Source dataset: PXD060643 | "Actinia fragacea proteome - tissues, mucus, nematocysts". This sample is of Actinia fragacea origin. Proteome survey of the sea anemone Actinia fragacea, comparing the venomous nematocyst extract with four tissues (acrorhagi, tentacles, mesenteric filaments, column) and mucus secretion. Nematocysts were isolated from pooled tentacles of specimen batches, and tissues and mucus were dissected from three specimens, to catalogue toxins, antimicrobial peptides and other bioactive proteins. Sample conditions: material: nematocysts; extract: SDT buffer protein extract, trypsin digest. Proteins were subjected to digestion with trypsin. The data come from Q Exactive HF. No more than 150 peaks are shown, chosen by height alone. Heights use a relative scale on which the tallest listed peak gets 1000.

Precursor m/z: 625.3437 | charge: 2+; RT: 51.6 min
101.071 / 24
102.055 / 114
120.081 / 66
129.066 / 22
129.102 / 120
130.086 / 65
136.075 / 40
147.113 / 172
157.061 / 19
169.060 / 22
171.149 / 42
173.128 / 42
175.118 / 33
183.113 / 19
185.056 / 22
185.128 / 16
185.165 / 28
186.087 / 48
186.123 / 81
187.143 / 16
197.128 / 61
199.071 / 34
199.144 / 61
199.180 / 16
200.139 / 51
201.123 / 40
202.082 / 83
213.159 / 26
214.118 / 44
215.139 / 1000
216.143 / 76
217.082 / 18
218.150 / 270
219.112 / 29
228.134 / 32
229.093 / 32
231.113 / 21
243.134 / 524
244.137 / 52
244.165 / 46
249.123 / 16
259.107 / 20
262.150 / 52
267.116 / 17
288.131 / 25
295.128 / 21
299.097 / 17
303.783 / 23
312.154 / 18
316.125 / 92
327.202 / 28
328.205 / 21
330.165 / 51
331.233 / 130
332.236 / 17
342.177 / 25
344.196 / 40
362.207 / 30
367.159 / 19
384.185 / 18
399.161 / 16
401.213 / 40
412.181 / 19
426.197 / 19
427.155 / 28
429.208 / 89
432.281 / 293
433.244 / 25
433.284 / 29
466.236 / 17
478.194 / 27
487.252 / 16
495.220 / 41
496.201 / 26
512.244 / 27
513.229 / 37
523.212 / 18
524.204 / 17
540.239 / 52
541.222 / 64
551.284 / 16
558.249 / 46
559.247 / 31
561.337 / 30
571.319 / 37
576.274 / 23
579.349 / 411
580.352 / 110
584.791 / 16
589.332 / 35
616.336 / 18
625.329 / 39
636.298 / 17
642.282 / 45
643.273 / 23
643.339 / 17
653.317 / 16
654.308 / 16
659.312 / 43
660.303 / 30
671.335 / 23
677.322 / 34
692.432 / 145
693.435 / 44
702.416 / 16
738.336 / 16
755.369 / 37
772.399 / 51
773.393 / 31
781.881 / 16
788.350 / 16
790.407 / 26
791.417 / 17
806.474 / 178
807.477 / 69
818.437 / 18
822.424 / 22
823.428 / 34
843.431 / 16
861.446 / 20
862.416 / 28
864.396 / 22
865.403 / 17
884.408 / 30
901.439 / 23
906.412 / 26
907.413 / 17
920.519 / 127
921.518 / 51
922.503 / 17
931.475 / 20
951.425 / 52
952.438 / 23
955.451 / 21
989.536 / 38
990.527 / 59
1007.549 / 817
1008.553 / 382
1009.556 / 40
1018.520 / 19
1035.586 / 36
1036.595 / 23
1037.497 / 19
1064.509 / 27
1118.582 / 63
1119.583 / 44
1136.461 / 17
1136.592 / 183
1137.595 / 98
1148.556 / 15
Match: LESNNIFTIAK (very high)
PTMs: none; Calculated monoisotopic mass: 1248.6714 Da; Cleavages seen: 10 of 10; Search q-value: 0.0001; Protein: AP complex subunit beta (LOC116292641, A0A6P8HJ22)
Explained peaks: 147.113 is y1, 218.150 is y2, 331.233 is y3, 432.281 is y4, 579.349 is y5, 692.432 is y6, 806.474 is y7, 920.519 is y8, 1007.549 is y9, 1136.592 is y10, 243.134 is b2, 330.165 is b3, 558.249 is b5, 671.335 is b6, 129.102 is y1-H2O, 130.086 is y1-NH3, 200.139 is y2-H2O, 201.123 is y2-NH3, 561.337 is y5-H2O, 989.536 is y9-H2O, 990.527 is y9-NH3, 1118.582 is y10-H2O, 312.154 is b3-H2O, 426.197 is b4-H2O, 540.239 is b5-H2O, 541.222 is b5-NH3, 654.308 is b6-NH3, 901.439 is b8-H2O, 215.139 is a2, 643.339 is a6, 616.336 is parent-H2O²⁺, 185.128 is int. IA, 199.071 is int. ES-H2O, 202.082 is int. SN, 217.082 is int. ES, 228.134 is int. NI, 229.093 is int. NN, 231.113 is int. FT-H2O, 249.123 is int. FT, 316.125 is int. SNN, 342.177 is int. NNI, 344.196 is int. IFT-H2O, 362.207 is int. IFT, 429.208 is int. SNNI, 433.244 is int. FTIA, 102.055 is imm(E), 120.081 is imm(F), 216.143 is a2 M+1, 244.137 is b2 M+1, 332.236 is y3 M+1, 433.284 is y4 M+1, 559.247 is b5 M+1, 580.352 is y5 M+1, 693.435 is y6 M+1, 807.477 is y7 M+1, 921.518 is y8 M+1, 1008.553 is y9 M+1, 1009.556 is y9 M+2, 1119.583 is y10-H2O M+1, 1137.595 is y10 M+1